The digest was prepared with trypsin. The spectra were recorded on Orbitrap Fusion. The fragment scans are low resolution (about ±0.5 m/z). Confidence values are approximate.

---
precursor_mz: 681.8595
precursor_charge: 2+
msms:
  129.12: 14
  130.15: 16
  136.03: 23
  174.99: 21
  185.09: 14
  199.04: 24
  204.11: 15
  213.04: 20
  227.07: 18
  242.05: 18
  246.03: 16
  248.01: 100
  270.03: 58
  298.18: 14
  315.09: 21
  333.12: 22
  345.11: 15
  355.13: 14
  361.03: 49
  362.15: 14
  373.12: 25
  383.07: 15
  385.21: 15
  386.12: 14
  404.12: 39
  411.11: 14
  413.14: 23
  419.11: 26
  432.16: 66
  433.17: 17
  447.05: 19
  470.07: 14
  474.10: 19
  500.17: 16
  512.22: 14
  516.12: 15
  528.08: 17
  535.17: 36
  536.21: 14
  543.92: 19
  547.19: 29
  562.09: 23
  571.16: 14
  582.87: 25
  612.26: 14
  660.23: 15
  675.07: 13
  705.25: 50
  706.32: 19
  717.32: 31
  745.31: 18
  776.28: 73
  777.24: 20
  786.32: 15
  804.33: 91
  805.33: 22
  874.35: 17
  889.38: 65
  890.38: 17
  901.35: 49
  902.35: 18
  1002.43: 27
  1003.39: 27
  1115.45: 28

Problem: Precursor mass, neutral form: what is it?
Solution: 1361.704 Da, the result of (m/z minus 1.00728) times 2.

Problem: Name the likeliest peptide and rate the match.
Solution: SC[+57.0215]ILLAGLMAEGK (confidence 99%)

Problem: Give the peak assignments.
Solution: y2 = 204.11, y3 = 333.12, y4 = 404.12, y5 = 535.17, y7 = 705.25, y8 = 776.28, y9 = 889.38, y10 = 1002.43, y11 = 1115.45, b2 = 248.01, b3 = 361.03, b4 = 474.10, y3-H2O = 315.09, b3 13C = 362.15, y5 13C = 536.21, y7 13C = 706.32, y8 13C = 777.24, y9 13C = 890.38

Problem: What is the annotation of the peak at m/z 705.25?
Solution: You are looking at y7 at m/z 705.25, which corresponds to the last 7 residues (GLMAEGK), charge 1+.